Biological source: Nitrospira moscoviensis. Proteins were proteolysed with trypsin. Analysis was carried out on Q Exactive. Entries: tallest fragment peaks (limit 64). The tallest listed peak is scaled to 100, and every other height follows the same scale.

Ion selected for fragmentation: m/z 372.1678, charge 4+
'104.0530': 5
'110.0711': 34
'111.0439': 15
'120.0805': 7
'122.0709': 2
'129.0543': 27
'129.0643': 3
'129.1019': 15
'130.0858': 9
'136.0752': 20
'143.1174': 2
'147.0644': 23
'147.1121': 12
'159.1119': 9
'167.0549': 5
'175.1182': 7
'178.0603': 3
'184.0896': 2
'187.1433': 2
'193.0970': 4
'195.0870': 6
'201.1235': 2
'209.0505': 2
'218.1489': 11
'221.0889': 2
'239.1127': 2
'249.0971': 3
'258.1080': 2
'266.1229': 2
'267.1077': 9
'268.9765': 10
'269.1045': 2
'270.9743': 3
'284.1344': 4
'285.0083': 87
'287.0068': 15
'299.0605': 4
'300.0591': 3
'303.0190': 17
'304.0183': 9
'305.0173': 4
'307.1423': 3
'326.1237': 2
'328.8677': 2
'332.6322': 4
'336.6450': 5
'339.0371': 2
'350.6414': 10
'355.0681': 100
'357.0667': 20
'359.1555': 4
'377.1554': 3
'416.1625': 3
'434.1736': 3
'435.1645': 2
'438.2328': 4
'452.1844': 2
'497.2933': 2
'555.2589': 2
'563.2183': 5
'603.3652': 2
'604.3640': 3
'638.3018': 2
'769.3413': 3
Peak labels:
immonium M 104.0530
immonium H 110.0711
y1-H2O 129.1019
y1-NH3 130.0858
immonium Y 136.0752
y1 147.1121
y2-NH3 201.1235
y2 218.1489
a2 239.1127
b2-H2O 249.0971
internal AEG 258.1080
internal AGH 266.1229
b2 267.1077
internal GHM 326.1237
b7-NH3 2+ 350.6414
b7 2+ 359.1555
b3-H2O 377.1554
b8-NH3 2+ 416.1625
b4-H2O 434.1736
b4-NH3 435.1645
y4 438.2328
b4 452.1844
b6-NH3 563.2183
What it could be: {"HEQGAGHMAEGYAK": "secure"}
PTMs: none | Formula: C62H92N20O21S | Precursor mass error: -3.1 ppm | Bonds covered: 6 of 13 | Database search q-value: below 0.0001 | Protein match: Acetolactate synthase (ilvI, A0A0K2G8J7) | Neutral mass: 1484.642 Da